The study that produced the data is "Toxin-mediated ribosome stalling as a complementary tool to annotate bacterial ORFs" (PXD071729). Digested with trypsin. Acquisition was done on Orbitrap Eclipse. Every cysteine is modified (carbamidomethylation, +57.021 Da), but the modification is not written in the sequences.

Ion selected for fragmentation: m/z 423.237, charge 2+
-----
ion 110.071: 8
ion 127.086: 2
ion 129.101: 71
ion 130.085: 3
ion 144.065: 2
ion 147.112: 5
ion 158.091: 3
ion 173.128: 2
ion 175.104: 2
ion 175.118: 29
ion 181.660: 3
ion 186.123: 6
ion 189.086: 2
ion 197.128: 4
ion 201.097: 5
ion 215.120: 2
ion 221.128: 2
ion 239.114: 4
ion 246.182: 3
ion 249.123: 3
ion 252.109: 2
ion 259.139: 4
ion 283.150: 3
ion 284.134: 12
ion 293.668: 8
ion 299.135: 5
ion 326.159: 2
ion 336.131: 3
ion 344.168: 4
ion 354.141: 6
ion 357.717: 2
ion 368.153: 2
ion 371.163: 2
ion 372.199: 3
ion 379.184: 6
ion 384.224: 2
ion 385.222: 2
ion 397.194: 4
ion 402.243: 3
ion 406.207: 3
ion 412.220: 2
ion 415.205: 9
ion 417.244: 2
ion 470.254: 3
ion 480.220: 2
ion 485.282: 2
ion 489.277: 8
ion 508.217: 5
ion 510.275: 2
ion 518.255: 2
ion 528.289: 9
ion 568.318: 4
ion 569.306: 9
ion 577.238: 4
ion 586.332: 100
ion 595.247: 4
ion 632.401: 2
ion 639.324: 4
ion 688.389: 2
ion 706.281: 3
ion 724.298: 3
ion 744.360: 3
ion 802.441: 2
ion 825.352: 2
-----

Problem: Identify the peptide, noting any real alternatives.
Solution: MKPSNIR, 99%

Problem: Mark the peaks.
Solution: 158.091 -> y1-NH3 | 175.118 -> y1 | 293.668 -> y5++ | 299.135 -> internal-PSN | 357.717 -> y6++ | 385.222 -> y3-NH3 | 402.243 -> y3 | 412.220 -> internal-PSNI | 489.277 -> y4 | 568.318 -> y5-H2O | 569.306 -> y5-NH3 | 586.332 -> y5